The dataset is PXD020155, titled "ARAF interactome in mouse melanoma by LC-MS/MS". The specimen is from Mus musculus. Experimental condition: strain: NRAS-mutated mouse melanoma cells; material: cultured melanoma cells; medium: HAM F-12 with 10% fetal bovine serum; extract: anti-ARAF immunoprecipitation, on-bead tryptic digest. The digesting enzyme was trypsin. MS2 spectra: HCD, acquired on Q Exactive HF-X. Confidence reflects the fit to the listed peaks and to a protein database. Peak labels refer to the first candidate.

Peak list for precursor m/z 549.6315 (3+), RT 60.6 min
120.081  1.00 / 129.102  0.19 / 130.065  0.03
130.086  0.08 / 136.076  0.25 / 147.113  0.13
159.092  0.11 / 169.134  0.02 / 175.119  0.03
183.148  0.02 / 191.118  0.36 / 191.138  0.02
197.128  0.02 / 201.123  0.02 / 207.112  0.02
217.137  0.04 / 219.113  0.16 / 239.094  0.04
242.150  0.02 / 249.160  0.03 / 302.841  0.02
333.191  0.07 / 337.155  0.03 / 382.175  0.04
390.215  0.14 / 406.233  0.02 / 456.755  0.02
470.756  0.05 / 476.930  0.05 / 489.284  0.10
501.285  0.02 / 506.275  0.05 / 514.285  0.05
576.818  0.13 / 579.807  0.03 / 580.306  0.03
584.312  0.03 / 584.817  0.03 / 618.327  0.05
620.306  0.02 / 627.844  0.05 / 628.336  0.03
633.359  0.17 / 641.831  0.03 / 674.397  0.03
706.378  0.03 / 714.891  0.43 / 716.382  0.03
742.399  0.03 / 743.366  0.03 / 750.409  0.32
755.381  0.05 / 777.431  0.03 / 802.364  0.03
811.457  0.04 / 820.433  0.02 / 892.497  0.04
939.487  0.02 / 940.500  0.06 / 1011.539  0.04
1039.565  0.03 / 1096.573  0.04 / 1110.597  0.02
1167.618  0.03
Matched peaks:
120.081 → Imm-F
129.102 → y1-H2O
130.086 → y1-NH3
136.076 → Imm-Y
147.113 → y1
159.092 → Imm-W
191.118 → a2
219.113 → b2
333.191 → y2
382.175 → b3
390.215 → y3
476.930 → y12^3+
489.284 → y4
506.275 → b9-H2O^2+
576.818 → y10^2+
579.807 → b10^2+
580.306 → b10^2+ isotope
618.327 → y5
633.359 → y11^2+
706.378 → y12-NH3^2+
714.891 → y12^2+
750.409 → y13^2+
755.381 → y6
892.497 → b8
1011.539 → b9-H2O
Best hit: FAYLGRLAHEVGWK [high]
Mods: none
Molecular formula: C79H115N21O18
Precursor mass error: -0.1 ppm
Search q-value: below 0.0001
Measured neutral mass: 1645.873 Da
Stretches of unproven order: G5-A8